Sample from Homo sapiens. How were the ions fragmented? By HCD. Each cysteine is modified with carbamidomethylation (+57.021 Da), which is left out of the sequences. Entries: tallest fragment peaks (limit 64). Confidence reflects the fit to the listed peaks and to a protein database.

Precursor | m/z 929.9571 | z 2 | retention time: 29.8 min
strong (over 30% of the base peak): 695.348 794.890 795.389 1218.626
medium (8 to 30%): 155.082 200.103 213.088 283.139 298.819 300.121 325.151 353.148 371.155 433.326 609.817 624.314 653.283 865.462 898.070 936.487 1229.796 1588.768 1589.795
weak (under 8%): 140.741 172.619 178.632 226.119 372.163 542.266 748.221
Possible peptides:
1. AGAAPDSAPGQAAVASAYQR	90%
Elemental formula: C78H123N25O28
Calculated mass: 1857.8969 Da
Error: +1.5 ppm
Explained intensity: 79%
Source protein: Phenylethanolamine N-methyltransferase (PNMT, P11086)
Position in protein: 10-29
Species: Homo sapiens
Annotation:
* 624.314 = y5+
* 695.348 = y6+
* 865.462 = y8+
* 936.487 = y9+
* 1218.626 = y12+
* 609.817 = y12++
* 1588.768 = y16+
* 794.890 = y16++
* 200.103 = b3+
* 155.082 = int(PG)
* 213.088 = int(PD)
* 226.119 = int(APG)
* 283.139 = int(PGQ)
* 300.121 = int(PDS)
* 371.155 = int(APDS)
* 795.389 = y16++ isotope